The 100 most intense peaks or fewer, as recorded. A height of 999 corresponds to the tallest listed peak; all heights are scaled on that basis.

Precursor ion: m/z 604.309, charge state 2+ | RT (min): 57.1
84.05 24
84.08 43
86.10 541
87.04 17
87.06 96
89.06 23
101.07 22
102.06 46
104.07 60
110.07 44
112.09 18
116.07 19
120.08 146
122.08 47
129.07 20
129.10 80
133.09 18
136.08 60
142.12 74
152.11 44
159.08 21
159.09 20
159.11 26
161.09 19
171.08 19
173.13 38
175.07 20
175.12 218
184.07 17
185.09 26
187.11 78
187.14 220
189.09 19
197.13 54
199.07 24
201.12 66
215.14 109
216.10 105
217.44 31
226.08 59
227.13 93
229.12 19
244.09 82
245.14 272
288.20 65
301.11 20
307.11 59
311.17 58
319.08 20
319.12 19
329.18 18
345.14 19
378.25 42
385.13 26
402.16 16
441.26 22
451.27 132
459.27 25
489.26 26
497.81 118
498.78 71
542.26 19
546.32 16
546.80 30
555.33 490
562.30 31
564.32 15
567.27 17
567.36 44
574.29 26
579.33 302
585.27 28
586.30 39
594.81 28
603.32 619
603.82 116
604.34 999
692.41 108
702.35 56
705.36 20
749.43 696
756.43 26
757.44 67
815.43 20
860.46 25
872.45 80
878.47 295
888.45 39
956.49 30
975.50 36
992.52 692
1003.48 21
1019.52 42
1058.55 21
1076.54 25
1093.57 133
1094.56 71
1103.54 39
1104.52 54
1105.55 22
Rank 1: STFGLQDGNLR (confidence 0.99)
Elemental formula: C51H82N16O18; Intensity explained: 16%; Neutral mass: 1206.603 Da; Order taken from the database: S1-T2, G8-N9
Peak assignments: immonium L/I (86.10), y1 (175.12), immonium F (120.08), immonium N (87.06), y8 (872.45), y2 (288.20), y6 (702.35), y9 (1019.52), y10-NH3 (1103.54), y5 (574.29), y4 (459.27), immonium Q-NH3 (84.05), immonium Q (101.07), y7 (815.43), b2 (189.09), a2 (161.09), b2-H2O (171.08), immonium R-NH3 (112.09)
Probable second peptide in the scan: LTNEGIQYLR [z=2] - b2 (215.14), b3 (329.18), y3 (451.27), y4 (579.33), y5 (692.41), y6 (749.43), y7 (878.47), y8 (992.52)

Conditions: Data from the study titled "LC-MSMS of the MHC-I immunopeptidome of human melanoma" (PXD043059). Derived from Homo sapiens. Recorded for this sample: extract: MHC class I immunoprecipitated peptides. These peptides were analyzed without prior protease digestion. For these measurements the instrument was orbitrap.